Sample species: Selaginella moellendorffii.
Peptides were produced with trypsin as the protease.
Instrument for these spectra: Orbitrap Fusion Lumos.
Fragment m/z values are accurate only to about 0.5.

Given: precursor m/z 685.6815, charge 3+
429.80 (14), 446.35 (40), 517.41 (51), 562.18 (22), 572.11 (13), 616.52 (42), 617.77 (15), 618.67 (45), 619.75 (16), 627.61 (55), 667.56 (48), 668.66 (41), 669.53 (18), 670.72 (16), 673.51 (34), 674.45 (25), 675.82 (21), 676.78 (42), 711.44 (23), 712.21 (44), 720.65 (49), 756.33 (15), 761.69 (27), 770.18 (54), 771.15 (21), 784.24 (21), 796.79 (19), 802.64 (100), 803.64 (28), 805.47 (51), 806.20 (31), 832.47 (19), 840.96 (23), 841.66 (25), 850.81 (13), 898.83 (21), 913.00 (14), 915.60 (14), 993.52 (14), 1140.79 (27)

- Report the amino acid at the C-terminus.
  Residue: lysine (K).

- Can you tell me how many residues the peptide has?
  Number of residues: 18.

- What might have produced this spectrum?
  KDYLNTEEFIDAVAADLK
Certainty: 0.99

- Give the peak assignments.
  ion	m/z
y4	446.35
y5	517.41
y6	616.52
y8	802.64
y9	915.60
b8	993.52
b9	1140.79
b10^2	627.61
b12^2	720.65
b13^2	770.18
b14^2	805.47
b15^2	840.96
b16^2	898.83
b10-H2O^2	618.67
y13^2 or b12-H2O^2	711.44
y8 isotope	803.64

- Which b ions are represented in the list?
  b8, b9, b10, b12, b13, b14, b15 and b16.